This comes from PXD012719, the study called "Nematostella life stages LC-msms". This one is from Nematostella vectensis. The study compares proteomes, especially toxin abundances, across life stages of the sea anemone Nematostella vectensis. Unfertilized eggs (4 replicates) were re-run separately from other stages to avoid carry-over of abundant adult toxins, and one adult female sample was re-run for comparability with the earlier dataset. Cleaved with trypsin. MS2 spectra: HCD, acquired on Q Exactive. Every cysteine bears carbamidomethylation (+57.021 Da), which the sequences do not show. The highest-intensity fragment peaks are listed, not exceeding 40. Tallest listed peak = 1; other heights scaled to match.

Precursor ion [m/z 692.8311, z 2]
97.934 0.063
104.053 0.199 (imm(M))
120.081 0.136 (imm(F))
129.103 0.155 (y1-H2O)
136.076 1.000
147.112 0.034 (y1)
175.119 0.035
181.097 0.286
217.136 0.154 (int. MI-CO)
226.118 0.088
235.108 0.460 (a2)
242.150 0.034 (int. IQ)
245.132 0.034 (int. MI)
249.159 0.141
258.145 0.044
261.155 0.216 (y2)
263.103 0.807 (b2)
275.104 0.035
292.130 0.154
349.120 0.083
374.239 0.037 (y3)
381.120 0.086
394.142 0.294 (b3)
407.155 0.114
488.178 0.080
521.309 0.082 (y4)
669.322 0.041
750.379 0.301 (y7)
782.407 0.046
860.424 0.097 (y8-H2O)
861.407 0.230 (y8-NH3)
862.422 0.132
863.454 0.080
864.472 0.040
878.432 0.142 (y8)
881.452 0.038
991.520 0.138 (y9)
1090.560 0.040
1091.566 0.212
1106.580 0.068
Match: DFMIQGGDFINK (confidence 0.99)
Mods: none; Formula: C62H93N15O19S; Precursor error: -1.2 ppm; Explained intensity: 55%; Bond coverage: 8 of 11; Organism: Nematostella vectensis; Precursor neutral mass: 1383.648 Da; Order taken from the database: D1-F2, G6-D8